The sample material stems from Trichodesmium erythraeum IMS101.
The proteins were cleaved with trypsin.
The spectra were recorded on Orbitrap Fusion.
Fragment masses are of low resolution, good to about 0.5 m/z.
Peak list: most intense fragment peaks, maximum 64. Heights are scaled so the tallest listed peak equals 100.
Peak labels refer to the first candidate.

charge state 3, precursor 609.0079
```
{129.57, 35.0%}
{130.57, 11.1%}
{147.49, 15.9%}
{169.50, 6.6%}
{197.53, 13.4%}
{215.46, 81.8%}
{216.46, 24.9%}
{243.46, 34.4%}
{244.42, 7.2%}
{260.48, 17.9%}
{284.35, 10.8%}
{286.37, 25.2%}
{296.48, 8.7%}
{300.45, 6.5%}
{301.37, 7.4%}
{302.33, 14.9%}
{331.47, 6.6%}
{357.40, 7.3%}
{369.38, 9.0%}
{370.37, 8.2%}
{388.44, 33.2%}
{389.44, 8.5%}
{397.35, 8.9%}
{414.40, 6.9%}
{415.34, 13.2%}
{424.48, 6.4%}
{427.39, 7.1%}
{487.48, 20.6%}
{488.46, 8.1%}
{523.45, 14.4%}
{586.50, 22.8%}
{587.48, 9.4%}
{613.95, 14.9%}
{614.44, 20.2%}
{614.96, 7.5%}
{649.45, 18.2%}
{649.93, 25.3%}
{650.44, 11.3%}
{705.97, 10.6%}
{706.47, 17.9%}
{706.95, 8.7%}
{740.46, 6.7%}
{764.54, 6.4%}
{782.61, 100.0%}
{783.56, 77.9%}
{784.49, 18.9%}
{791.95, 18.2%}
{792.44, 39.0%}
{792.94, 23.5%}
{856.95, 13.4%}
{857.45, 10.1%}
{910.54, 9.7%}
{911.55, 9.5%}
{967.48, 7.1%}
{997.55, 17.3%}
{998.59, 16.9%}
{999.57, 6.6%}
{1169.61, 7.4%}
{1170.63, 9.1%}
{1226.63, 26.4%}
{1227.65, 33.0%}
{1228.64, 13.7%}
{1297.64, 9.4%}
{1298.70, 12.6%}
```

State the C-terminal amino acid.
It is lysine (K).

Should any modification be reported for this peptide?
No modifications to list.

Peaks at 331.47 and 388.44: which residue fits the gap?
The distance between the peaks is 56.97, which fits the residue mass of glycine (G), 57.02.

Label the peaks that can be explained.
147.49 y1
215.46 a2
243.46 b2
260.48 y2
331.47 y3
357.40 b8++
388.44 y4
389.44 y4 isotope
397.35 b4-H2O
415.34 b4
487.48 y5
488.46 y5 isotope
586.50 y6
587.48 y6 isotope
613.95 y13++
649.45 y14++
705.97 y15++
764.54 y8-H2O
782.61 y8
792.44 y17++
856.95 y18++
1169.61 y12

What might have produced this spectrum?
1. LEGDLAGGDSKPVVVGALK: 0.99